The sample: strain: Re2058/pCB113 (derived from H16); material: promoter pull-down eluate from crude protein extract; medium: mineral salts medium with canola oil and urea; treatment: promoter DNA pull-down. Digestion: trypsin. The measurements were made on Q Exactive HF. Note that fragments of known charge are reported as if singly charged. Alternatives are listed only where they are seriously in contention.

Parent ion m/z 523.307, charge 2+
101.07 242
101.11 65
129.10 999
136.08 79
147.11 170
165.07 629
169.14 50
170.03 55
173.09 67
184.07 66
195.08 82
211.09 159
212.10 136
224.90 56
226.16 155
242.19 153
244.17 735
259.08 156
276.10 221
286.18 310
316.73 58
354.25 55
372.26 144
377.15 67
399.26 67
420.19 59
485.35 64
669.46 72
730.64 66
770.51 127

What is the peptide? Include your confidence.
M[Oxidation]QTALLKPK 0.99

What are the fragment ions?
147.11 y1, 244.17 y2, 372.26 y3, 485.35 y4, 669.46 y6, 770.51 y7, 276.10 b2, 377.15 b3, 129.10 y1-H2O, 226.16 y2-H2O, 354.25 y3-H2O, 212.10 b2-CH4SO, 259.08 b2-NH3, 286.18 internal TAL, 399.26 internal TALL, 101.07 Q immonium, 101.11 K immonium